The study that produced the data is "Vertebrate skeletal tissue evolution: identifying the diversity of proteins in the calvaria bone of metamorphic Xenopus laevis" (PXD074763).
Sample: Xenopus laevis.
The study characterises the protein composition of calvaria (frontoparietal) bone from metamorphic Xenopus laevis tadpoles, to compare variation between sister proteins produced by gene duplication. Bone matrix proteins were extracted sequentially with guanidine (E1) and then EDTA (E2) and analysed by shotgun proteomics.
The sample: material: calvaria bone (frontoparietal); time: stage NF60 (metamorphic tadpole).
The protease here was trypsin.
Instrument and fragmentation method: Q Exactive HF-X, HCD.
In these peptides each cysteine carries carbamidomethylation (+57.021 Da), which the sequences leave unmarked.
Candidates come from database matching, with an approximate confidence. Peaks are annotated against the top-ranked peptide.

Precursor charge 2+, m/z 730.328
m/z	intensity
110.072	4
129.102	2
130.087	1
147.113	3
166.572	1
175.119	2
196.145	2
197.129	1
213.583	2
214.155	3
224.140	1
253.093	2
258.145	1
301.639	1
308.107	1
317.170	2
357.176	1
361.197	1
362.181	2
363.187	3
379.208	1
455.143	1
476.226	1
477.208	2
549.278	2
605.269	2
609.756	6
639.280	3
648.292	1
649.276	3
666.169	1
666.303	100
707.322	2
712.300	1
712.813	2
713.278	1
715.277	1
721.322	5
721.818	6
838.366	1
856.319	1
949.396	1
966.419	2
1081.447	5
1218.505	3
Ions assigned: 147.113 y(1), 363.187 y(3), 707.322 y(6), 838.366 y(7), 966.419 y(8), 1081.447 y(9), 1218.505 y(10), 609.756 y(10) 2+, 666.303 y(11) 2+, 379.208 b(3), 129.102 y(1)-H2O, 130.087 y(1)-NH3, 258.145 y(2)-H2O, 949.396 y(8)-NH3, 224.140 b(2)-H2O, 361.197 b(3)-H2O, 362.181 b(3)-NH3, 476.226 b(4)-H2O, 477.208 b(4)-NH3, 605.269 b(5)-NH3, 214.155 a(2), 721.322 precursor-H2O 2+, 721.818 precursor-NH3 2+, 253.093 internal HD, 110.072 immonium H
Leading candidate: QIHDQMTQDSEK, very high, 99%
Modified residues: none
Elemental formula: C58H94N18O24S
Share of listed intensity explained: 83%
Neutral mass: 1458.641 Da
Order taken from the database: T7-D9, S10-E11